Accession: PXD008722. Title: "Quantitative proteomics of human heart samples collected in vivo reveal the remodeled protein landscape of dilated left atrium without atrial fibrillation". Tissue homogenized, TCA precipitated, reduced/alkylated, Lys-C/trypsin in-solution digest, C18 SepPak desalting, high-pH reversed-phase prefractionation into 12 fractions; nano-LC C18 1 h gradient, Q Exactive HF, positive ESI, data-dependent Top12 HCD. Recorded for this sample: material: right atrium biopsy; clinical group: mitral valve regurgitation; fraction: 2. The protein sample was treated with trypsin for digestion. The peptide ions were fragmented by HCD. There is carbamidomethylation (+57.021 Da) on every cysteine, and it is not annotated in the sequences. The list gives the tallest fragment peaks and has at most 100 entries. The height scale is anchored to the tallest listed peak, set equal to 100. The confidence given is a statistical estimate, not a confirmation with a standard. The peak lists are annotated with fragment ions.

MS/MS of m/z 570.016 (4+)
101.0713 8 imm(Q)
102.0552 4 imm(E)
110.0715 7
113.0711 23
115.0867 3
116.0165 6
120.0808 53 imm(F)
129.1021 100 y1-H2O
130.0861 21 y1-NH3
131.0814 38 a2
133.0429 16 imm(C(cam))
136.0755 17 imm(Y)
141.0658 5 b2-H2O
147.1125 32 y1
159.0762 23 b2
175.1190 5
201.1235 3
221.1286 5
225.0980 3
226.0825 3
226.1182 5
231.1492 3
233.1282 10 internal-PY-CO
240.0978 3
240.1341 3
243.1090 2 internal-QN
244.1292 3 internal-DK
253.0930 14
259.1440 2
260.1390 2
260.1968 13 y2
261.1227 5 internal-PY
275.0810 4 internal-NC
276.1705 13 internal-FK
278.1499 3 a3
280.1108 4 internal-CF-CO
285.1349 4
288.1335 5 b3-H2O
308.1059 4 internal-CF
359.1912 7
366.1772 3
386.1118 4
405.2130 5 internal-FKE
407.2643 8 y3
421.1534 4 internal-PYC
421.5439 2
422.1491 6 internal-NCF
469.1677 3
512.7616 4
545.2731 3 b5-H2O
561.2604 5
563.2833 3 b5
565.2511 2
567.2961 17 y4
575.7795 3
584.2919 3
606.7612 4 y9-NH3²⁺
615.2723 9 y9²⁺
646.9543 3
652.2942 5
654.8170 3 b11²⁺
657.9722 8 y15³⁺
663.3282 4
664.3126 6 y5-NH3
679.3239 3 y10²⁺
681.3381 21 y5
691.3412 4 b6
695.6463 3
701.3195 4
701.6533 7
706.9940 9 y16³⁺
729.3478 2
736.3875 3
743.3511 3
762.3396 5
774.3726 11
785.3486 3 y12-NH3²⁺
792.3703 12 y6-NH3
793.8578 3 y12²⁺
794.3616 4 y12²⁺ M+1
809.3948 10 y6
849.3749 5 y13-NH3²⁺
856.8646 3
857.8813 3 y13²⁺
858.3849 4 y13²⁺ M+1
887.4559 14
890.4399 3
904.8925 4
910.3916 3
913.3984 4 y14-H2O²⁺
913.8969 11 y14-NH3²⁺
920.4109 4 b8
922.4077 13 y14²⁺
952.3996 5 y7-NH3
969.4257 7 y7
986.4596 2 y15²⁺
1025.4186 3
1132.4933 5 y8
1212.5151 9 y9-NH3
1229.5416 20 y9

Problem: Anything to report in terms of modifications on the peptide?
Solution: No, nothing to report.

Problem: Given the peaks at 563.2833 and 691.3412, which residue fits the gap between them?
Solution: Observed 128.0579, residue mass 128.0586, matched to glutamine (Q).

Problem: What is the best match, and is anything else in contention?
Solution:
* GTFKEQNDKPYCQNCFLK [secure, 99%]